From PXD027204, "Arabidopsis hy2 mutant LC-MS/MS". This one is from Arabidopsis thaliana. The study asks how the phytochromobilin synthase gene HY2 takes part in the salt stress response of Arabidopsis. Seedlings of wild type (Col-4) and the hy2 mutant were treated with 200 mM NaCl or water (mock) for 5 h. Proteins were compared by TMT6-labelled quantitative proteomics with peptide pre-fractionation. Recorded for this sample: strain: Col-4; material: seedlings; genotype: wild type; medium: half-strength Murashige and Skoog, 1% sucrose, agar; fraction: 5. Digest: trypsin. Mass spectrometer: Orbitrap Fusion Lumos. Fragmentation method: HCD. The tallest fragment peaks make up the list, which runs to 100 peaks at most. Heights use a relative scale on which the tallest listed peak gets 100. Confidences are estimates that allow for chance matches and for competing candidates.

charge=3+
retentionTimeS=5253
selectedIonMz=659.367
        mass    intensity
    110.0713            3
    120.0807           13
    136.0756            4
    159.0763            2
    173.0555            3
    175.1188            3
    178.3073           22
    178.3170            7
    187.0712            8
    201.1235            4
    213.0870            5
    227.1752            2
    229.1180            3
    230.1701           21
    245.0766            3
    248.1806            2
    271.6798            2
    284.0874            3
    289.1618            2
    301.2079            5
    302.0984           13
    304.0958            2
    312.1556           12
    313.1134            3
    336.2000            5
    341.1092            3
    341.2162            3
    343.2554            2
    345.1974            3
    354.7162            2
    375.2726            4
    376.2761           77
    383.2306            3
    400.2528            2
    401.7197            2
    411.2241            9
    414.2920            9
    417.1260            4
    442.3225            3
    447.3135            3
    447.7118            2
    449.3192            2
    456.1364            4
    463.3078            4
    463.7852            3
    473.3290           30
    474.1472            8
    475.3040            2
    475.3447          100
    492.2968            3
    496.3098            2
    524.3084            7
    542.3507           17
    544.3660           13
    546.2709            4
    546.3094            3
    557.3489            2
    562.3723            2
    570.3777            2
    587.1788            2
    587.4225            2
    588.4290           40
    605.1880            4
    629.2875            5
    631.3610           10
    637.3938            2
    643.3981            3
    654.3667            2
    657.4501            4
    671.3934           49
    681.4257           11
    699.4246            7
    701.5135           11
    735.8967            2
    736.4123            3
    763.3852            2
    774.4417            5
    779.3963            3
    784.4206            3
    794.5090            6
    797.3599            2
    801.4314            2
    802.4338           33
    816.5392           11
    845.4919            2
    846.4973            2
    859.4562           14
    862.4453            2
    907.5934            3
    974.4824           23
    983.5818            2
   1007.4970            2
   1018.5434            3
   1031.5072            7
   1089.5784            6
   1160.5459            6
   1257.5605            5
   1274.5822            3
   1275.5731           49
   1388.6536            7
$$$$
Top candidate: (tmt)-ALQEMGN(deam)GEDLLVK(tmt)
Conf.: 0.99
Competing matches: n/a
Chemical formula: C80[13C]8H148N18[15N]2O28S; Intensity explained: 64%; Bonds covered: 13 of 13; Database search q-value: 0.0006; Neutral mass: 1975.079 Da
Fragment matches: 159.0763: int. GE-28, 173.0555: int. GN(deam), 187.0712: int. GE, 201.1235: int. DL-28, 227.1752: int. LL, 229.1180: int. DL, 230.1701: cleaved tag, 245.0766: int. ED, 284.0874: int. N(deam)GE-18, 301.2079: b1, 302.0984: int. N(deam)GE, 304.0958: int. MGN(deam), 376.2761: y1, 414.2920: b2, 417.1260: int. N(deam)GED, 475.3447: y2, 542.3507: b3, 588.4290: y3, 643.3981: a4, 654.3667: b4-17, 671.3934: b4, 701.5135: y4, 774.4417: a5, 784.4206: b5-18, 802.4338: b5, 816.5392: y5, 859.4562: b6, 974.4824: b7, 1031.5072: b8, 1160.5459: b9, 1257.5605: b10-18, 1275.5731: b10, 1388.6536: b11